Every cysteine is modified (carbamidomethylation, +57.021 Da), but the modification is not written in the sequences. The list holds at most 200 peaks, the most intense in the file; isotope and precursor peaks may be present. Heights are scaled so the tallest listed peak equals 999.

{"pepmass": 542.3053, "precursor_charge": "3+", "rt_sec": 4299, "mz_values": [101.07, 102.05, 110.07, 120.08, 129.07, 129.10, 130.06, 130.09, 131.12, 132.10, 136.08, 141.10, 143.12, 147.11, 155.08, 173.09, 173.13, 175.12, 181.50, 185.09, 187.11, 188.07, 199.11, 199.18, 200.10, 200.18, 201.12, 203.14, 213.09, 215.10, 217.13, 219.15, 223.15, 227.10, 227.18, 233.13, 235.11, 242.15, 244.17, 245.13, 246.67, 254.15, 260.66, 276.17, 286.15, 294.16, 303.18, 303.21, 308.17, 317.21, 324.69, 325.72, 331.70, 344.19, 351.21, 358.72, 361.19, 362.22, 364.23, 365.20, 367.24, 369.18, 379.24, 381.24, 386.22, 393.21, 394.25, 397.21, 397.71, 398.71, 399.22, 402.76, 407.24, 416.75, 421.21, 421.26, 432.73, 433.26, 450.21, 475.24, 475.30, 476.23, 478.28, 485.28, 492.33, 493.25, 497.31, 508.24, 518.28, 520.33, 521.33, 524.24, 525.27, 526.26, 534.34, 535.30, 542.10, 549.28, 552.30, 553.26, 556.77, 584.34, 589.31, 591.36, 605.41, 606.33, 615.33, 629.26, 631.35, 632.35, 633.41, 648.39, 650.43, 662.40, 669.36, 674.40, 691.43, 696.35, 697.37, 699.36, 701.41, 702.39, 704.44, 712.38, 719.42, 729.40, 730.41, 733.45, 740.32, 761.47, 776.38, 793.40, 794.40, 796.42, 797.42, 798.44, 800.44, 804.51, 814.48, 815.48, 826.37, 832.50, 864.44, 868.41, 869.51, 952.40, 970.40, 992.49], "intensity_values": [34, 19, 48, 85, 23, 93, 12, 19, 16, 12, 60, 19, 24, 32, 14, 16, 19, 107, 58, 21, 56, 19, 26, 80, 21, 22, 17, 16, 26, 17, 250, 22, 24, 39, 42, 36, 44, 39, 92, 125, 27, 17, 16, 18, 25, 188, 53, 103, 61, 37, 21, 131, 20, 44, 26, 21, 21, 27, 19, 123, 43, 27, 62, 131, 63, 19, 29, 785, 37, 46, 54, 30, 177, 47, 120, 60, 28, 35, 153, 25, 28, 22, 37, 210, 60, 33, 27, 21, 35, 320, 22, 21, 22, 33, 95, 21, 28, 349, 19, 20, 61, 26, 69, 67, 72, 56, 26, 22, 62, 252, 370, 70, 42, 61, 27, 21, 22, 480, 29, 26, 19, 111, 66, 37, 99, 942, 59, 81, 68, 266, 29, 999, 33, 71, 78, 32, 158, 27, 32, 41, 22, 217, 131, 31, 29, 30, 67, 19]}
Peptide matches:
  VGHILLQAPFVM[Oxidation]QR - 0.99
Theoretical neutral mass: 1623.8919 Da; Precursor error: +1.3 ppm; Backbone bonds with an ion: 11 of 13; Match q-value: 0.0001; Precursor neutral mass: 1623.894 Da
Peak labels:
ion	m/z
y1 +R	175.12
y2 +Q	303.18
y3 +M[Oxidation]	450.21
y4 +V	549.28
y5 +F	696.35
y6 +P	793.40
y6²⁺	397.21
y7 +A	864.44
y7²⁺	432.73
y8 +Q	992.49
b3 +VGH	294.16
b4 +I	407.24
b5 +L	520.33
b5²⁺	260.66
b6 +L	633.41
b6²⁺	317.21
b7 +Q	761.47
b7²⁺	381.24
b8 +A	832.50
b8²⁺	416.75
y2-NH3	286.15
y3-CH4SO	386.22
y4-CH4SO	485.28
y5-CH4SO	632.35
y6-CH4SO	729.40
y6-NH3	776.38
y6-CH4SO²⁺	365.20
y7-CH4SO	800.44
b8-NH3	815.48
a2	129.10
a4	379.24
a5	492.33
a6	605.41
a8	804.51
internal-IL-CO	199.18
internal-QA	200.10
internal-PF-CO	217.13
internal-IL	227.18
internal-LQ	242.15
internal-PF	245.13
internal-GHI	308.17
internal-HIL	364.23
internal-GHIL	421.26
immonium Q	101.07
immonium H	110.07
immonium F	120.08
internal-IL-CO M+1	200.18
y6²⁺ M+1	397.71
b5 M+1	521.33
y6-CH4SO M+1	730.41
y6 M+1	794.40

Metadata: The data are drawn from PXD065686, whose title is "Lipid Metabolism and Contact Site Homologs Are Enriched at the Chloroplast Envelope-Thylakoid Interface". Sample: Lathyrus oleraceus. The sample: material: chloroplast membrane fraction; extract: sucrose gradient membrane fraction, in-gel tryptic digest. Peptides were generated by digestion with trypsin. Recorded on Orbitrap Eclipse.